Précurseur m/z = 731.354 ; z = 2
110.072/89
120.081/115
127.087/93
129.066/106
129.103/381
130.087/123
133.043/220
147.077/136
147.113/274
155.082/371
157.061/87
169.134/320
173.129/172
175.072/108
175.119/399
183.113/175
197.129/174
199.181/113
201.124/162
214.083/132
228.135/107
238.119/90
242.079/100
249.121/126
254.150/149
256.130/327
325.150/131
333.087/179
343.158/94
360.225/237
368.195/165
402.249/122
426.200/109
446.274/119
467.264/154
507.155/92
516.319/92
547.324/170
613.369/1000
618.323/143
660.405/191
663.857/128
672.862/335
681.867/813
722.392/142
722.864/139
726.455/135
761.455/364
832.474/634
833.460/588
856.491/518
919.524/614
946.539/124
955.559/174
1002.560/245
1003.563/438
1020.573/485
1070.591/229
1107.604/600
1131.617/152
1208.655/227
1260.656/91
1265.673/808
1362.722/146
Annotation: nothing assigned
Interpretation: unassigned

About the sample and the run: The sample was taken from Homo sapiens. Conditions of this sample: material: integrin adhesion complexes from keratinocytes; time: 72 h culture; extract: DTBP-crosslinked integrin adhesion complex isolation, in-gel trypsin digestion. The protease here was trypsin. Analysis was carried out on Q Exactive HF.